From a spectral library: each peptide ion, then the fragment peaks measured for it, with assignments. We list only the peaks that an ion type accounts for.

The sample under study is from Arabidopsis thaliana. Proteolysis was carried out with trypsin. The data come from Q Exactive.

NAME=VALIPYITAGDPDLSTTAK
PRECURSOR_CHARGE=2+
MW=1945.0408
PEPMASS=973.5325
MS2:
#1 (129.103) 10 = y1-H2O+
#2 (130.088) 4 = y1-NH3+
#3 (136.076) 6 = imm(Y)
#4 (143.119) 5 = a2+
#5 (147.114) 10 = y1+
#6 (157.134) 3 = internal AL-CO
#7 (171.114) 45 = b2+
#8 (185.129) 3 = internal AL
#9 (201.125) 7 = y2-NH3+
#10 (211.145) 3 = internal IP
#11 (233.130) 24 = internal PY-CO
#12 (261.125) 38 = internal PY
#13 (284.198) 100 = b3+
#14 (319.199) 3 = y3+
#15 (369.287) 12 = a4+
#16 (374.209) 17 = internal IPY
#17 (397.281) 9 = b4+
#18 (420.245) 5 = y4+
#19 (475.256) 7 = internal PYIT
#20 (507.284) 9 = y5+
#21 (546.293) 3 = internal PYITA
#22 (620.371) 13 = y6+
#23 (657.397) 6 = b6+
#24 (718.344) 13 = y14-NH3++
#25 (775.396) 9 = y15++
#26 (814.435) 3 = y8-H2O+
#27 (832.446) 85 = y8+
#28 (930.423) 3 = y9-NH3+
#29 (947.456) 17 = y9+
#30 (1004.499) 26 = y10+
#31 (1075.528) 20 = y11+
#32 (1176.582) 37 = y12+
#33 (1289.673) 15 = y13+
#34 (1452.711) 3 = y14+
#35 (1531.775) 3 = y15-H2O+
#36 (1549.786) 58 = y15+
Estimated probability: 99%

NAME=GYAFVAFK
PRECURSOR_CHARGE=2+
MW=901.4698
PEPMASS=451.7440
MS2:
#1 (120.082) 52 = imm(F)
#2 (129.103) 26 = y1-H2O+
#3 (130.087) 12 = y1-NH3+
#4 (136.076) 87 = imm(Y)
#5 (143.118) 3 = internal VA-CO
#6 (147.114) 26 = y1+
#7 (171.113) 2 = internal VA
#8 (191.119) 12 = internal AF-CO
#9 (193.098) 100 = a2+
#10 (207.114) 7 = internal YA-CO
#11 (219.114) 16 = internal AF
#12 (219.150) 3 = internal FV-CO
#13 (221.093) 26 = b2+
#14 (235.108) 2 = internal YA
#15 (247.145) 6 = internal FV
#16 (276.170) 2 = y2-H2O+
#17 (292.130) 6 = b3+
#18 (294.182) 21 = y2+
#19 (318.183) 25 = internal AFV
#20 (365.220) 22 = y3+
#21 (389.221) 10 = internal AFVA
#22 (464.290) 14 = y4+
#23 (611.358) 15 = y5+
#24 (682.394) 30 = y6+
Estimated probability: 99%

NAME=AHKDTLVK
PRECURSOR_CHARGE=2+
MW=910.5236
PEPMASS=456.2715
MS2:
#1 (129.103) 100 = y1-H2O+
#2 (130.087) 65 = y1-NH3+
#3 (147.113) 85 = y1+
#4 (181.110) 30 = a2+
#5 (197.129) 31 = internal TL-H2O
#6 (209.105) 98 = b2+
#7 (215.140) 9 = internal TL
#8 (244.131) 19 = internal KD
#9 (246.182) 20 = y2+
#10 (420.754) 46 = y7++
#11 (458.263) 6 = internal KDTL
#12 (460.317) 25 = y4+
#13 (553.276) 7 = b5+
#14 (557.333) 17 = y5-H2O+
#15 (575.341) 24 = y5+
#16 (648.352) 8 = b6-H2O+
#17 (666.362) 22 = b6+
#18 (703.442) 73 = y6+
#19 (765.434) 9 = b7+
Estimated probability: 99%